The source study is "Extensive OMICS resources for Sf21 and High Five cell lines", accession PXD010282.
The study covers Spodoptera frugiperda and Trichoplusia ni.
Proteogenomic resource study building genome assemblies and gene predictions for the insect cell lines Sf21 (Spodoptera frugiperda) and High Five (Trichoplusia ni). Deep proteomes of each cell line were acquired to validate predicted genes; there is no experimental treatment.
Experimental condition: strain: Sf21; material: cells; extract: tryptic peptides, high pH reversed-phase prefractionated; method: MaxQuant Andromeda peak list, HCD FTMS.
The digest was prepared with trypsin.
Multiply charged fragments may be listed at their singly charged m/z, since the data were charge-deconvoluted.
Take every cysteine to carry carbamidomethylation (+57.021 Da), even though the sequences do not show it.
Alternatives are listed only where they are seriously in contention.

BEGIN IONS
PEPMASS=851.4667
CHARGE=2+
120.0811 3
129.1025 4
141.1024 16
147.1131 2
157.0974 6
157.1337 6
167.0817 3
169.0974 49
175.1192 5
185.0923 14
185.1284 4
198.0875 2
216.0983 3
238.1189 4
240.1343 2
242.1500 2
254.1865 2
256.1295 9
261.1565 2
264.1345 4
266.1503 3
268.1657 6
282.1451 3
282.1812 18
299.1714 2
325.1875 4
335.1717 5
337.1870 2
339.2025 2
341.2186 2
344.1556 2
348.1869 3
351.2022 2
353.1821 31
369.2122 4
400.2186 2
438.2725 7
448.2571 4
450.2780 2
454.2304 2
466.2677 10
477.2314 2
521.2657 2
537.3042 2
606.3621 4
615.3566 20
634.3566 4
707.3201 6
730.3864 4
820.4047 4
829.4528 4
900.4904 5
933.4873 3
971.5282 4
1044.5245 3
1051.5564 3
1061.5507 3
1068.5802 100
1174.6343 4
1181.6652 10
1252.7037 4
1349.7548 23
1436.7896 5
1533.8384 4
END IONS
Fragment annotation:
175.1192 → y1 +R
615.3566 → y5
730.3864 → y6 +D
829.4528 → y7 +V
900.4904 → y8 +A
971.5282 → y9 +A
1068.5802 → y10 +P
1181.6652 → y11 +L
1252.7037 → y12 +A
1349.7548 → y13 +P
1436.7896 → y14 +S
1533.8384 → y15 +P
169.0974 → b2 +PA
266.1503 → b3 +P
353.1821 → b4 +S
634.3566 → b7 +PAL
1051.5564 → y10-NH3
335.1717 → b4-H2O
141.1024 → a2
325.1875 → a4
606.3621 → a7
157.0974 → internal PS-CO
157.1337 → internal AL-CO
167.0817 → internal PS-H2O
185.0923 → internal PS
185.1284 → internal AL
238.1189 → internal APS-H2O
240.1343 → internal PAA
242.1500 → internal QL
256.1295 → internal APS
264.1345 → internal PSP-H2O
282.1451 → internal PSP
282.1812 → internal PAL
339.2025 → internal PAAV
369.2122 → internal SPAL
454.2304 → internal PAAVD
466.2677 → internal PSPAL
Potential peptides:
  PAPSPALPAAVDAQLQR: confident, 99%
PTMs: none | Formula: C75H124N22O23 | Theoretical neutral mass: 1700.9210 Da | Intensity explained: 84% | Cleavages seen: 12 of 16 | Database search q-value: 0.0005 | Measured neutral mass: 1700.919 Da | Stretches of unproven order: P1-A2, A13-Q16